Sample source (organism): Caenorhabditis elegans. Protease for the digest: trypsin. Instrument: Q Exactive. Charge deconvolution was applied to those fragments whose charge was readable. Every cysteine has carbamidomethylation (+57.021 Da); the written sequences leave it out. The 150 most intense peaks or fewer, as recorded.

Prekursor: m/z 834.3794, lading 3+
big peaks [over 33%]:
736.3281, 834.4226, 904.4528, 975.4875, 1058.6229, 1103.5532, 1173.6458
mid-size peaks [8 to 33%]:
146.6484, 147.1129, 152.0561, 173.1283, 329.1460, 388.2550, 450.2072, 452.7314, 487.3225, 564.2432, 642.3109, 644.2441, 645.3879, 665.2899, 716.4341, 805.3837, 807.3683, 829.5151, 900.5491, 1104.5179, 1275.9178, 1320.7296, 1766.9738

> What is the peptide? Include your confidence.
- REELNYVAQFEEDAAATGGGDMK: 99%

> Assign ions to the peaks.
[(147.11, "y1+"), (450.21, "y4+"), (564.24, "y6+"), (665.29, "y7+"), (736.33, "y8+"), (807.37, "y9+"), (642.31, "b5+"), (805.38, "b6+"), (904.45, "b7+"), (452.73, "b7++"), (975.49, "b8+"), (1103.55, "b9+"), (329.15, "internal DAAA")]

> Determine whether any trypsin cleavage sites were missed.
Missed cleavages: 1; C-terminal to R1.